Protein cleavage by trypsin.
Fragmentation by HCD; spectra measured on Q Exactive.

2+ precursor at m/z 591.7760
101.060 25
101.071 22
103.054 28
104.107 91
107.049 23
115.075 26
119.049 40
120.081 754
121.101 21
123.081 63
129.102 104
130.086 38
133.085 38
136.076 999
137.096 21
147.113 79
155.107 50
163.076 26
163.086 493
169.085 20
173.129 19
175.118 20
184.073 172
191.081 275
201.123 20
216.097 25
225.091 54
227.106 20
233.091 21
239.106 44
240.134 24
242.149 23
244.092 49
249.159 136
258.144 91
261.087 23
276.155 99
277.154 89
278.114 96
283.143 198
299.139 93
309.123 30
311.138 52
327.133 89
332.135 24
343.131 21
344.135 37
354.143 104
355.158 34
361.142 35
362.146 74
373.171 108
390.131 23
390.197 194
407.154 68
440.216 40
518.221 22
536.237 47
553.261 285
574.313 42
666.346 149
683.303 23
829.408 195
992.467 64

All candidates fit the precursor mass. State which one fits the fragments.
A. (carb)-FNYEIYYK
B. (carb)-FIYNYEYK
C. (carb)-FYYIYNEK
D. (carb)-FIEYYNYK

Which one? C, (carb)-FYYIYNEK.

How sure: very likely
Assignments:
* 147.113 = y1 +K
* 276.155 = y2 +E
* 390.197 = y3 +N
* 553.261 = y4 +Y
* 666.346 = y5 +I
* 829.408 = y6 +Y
* 992.467 = y7 +Y
* 191.081 = b1 +(carb)-F
* 354.143 = b2 +Y
* 129.102 = y1-H2O
* 130.086 = y1-NH3
* 258.144 = y2-H2O
* 373.171 = y3-NH3
* 536.237 = y4-NH3
* 163.086 = a1
* 216.097 = internal NE-CO
* 244.092 = internal NE
* 249.159 = internal YI-CO
* 277.154 = internal YI
* 278.114 = internal YN
* 299.139 = internal YY-CO
* 327.133 = internal YY
* 407.154 = internal YNE
* 440.216 = internal YYI
* 120.081 = immonium F
* 136.076 = immonium Y